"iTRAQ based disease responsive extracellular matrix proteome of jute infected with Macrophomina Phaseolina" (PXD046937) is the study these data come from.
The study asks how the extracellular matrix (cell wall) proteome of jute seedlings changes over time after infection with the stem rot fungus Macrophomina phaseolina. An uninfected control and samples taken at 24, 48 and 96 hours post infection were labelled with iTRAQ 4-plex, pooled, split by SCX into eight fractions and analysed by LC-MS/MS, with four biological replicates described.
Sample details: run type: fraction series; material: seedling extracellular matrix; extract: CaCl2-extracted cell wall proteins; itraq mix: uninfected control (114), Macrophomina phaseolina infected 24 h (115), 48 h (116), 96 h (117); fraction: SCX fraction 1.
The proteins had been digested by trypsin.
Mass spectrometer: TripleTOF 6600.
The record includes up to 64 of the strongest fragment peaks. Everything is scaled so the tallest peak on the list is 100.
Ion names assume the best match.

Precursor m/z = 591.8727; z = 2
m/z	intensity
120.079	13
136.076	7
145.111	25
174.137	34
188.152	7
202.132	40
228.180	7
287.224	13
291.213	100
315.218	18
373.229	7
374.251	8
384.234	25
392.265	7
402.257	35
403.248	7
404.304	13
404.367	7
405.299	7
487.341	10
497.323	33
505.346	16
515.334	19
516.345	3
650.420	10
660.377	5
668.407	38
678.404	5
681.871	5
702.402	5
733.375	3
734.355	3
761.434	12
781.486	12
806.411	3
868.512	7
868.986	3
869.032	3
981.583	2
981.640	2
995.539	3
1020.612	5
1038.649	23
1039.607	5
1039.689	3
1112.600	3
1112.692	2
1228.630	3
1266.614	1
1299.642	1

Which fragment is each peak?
{"291.213": "y1", "404.304": "y2", "505.346": "y3", "668.407": "y4", "781.486": "y5", "868.512": "y6", "202.132": "b1", "315.218": "b2", "515.334": "b4", "678.404": "b5", "487.341": "y3-H2O", "384.234": "b3-H2O", "497.323": "b4-H2O", "660.377": "b5-H2O", "761.434": "b6-H2O", "174.137": "a1", "287.224": "a2", "374.251": "a3", "136.076": "Imm-Y", "145.111": "tag ion"}

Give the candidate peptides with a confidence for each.
[+144.1021]-GLSLYTLK[+144.1021] - firm, 99%

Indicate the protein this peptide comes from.
FAS1 domain-containing protein (COLO4_05357, A0A1R3KR80), residues 8 to 15.

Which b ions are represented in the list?
b1, b2, b4 and b5.

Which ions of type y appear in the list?
y1, y2, y3, y4, y5 and y6.